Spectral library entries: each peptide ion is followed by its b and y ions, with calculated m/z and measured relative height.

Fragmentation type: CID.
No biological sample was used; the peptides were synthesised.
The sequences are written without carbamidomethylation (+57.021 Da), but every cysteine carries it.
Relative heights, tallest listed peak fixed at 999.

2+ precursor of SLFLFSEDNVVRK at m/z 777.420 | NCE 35
303.214 ... 218 "y2+"
348.192 ... 328 "b3+"
402.282 ... 91 "y3+"
430.235 ... 4 "y7++"
461.276 ... 115 "b4+"
473.751 ... 30 "y8++"
501.351 ... 44 "y4+"
547.285 ... 176 "y9++"
603.828 ... 301 "y10++"
608.344 ... 73 "b5+"
615.394 ... 641 "y5+"
677.362 ... 877 "y11++"
695.376 ... 40 "b6+"
704.367 ... 18 "b12++"
730.421 ... 272 "y6+"
733.904 ... 55 "y12++"
824.419 ... 22 "b7+"
859.463 ... 244 "y7+"
939.446 ... 114 "b8+"
946.495 ... 999 "y8+"
1053.489 ... 14 "b9+"
1093.564 ... 903 "y9+"
1152.557 ... 62 "b10+"
1206.648 ... 216 "y10+"
1251.626 ... 20 "b11+"
1353.716 ... 89 "y11+"
1407.727 ... 80 "b12+"
1466.800 ... 1 "y12+"

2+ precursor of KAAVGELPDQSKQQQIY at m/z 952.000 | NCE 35
271.176 ... 14 "b3+"
295.165 ... 5 "y2+"
370.245 ... 114 "b4+"
423.224 ... 18 "y3+"
427.266 ... 42 "b5+"
505.269 ... 5 "b10++"
551.282 ... 37 "y4+"
556.309 ... 238 "b6+"
569.280 ... 4 "y9++"
617.807 ... 22 "y10++"
669.393 ... 920 "b7+"
674.349 ... 11 "y11++"
679.341 ... 20 "y5+"
740.891 ... 108 "b14++"
766.446 ... 99 "b8+"
767.381 ... 13 "y13++"
804.921 ... 455 "b15++"
807.436 ... 137 "y6+"
852.434 ... 294 "y15++"
861.463 ... 999 "b16++"
881.473 ... 507 "b9+"
887.952 ... 28 "y16++"
894.468 ... 125 "y7+"
1009.531 ... 164 "b10+"
1022.527 ... 206 "y8+"
1096.563 ... 144 "b11+"
1137.553 ... 61 "y9+"
1224.658 ... 213 "b12+"
1234.606 ... 793 "y10+"
1347.690 ... 144 "y11+"
1352.717 ... 178 "b13+"
1476.733 ... 29 "y12+"
1480.775 ... 114 "b14+"
1533.754 ... 128 "y13+"
1632.823 ... 25 "y14+"
1703.860 ... 20 "y15+"
1774.897 ... 7 "y16+"

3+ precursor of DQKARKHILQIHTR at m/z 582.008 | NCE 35
175.119 ... 90 "y1+"
207.116 ... 11 "y3++"
244.093 ... 78 "b2+"
276.167 ... 30 "y2+"
300.167 ... 29 "b5++"
327.688 ... 39 "y5++"
364.214 ... 41 "b6++"
372.188 ... 24 "b3+"
384.230 ... 72 "y6++"
413.226 ... 201 "y3+"
440.772 ... 106 "y7++"
443.225 ... 61 "b4+"
489.286 ... 707 "b8++"
509.301 ... 569 "y8++"
526.310 ... 414 "y4+"
545.828 ... 999 "b9++"
573.349 ... 816 "y9++"
599.326 ... 72 "b5+"
609.857 ... 165 "b10++"
651.399 ... 149 "y10++"
654.368 ... 698 "y5+"
666.399 ... 180 "b11++"
686.918 ... 269 "y11++"
727.421 ... 311 "b6+"
734.928 ... 106 "b12++"
750.965 ... 893 "y12++"
767.452 ... 802 "y6+"
785.452 ... 284 "b13++"
864.480 ... 82 "b7+"
880.536 ... 253 "y7+"
977.564 ... 19 "b8+"
1017.595 ... 42 "y8+"
1090.648 ... 8 "b9+"
1145.690 ... 2 "y9+"
1218.707 ... 6 "b10+"
1331.791 ... 3 "b11+"